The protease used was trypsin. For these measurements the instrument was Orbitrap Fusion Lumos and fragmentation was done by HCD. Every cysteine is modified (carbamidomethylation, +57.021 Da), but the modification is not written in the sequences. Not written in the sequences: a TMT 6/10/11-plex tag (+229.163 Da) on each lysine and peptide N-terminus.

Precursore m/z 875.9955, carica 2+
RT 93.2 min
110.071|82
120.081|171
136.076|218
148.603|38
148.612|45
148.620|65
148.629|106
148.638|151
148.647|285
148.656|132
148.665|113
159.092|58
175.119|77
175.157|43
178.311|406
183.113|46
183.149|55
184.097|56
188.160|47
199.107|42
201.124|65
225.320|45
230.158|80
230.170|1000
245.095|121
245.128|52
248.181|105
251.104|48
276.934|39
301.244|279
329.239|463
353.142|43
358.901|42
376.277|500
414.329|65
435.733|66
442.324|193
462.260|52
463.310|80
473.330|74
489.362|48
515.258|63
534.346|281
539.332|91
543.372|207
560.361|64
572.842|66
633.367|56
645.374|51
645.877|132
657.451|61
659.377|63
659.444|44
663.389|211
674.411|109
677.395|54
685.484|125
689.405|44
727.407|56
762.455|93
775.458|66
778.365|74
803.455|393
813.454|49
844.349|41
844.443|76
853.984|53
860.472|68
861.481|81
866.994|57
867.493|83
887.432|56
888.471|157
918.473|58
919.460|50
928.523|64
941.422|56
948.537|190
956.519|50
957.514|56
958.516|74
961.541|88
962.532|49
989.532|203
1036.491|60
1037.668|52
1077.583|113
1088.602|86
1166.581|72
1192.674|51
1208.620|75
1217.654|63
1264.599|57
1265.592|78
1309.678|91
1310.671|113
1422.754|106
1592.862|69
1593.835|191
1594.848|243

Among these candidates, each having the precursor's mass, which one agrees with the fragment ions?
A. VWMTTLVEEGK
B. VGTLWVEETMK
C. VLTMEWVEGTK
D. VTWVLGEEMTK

Answer C: VLTMEWVEGTK. Looking at matched b and y ions, we get 4 for A, 3 for B, 17 for C and 3 for D.

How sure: 99%
Assigned peaks:
y1 376.277
y3 534.346
y4 663.389
y5 762.455
y6 948.537
y7 1077.583
y8 1208.620
y9 1309.678
y10 1422.754
b1 329.239
b2 442.324
b3 543.372
b4 674.411
b5 803.455
b6 989.532
b7 1088.602
b8 1217.654
y4-H2O 645.374
a1 301.244
a2 414.329
a5 775.458
a6 961.541
precursor-H2O++ 866.994
imm W 159.092
tag ion 230.170
precursor-H2O++ 13C 867.493
y9 13C 1310.671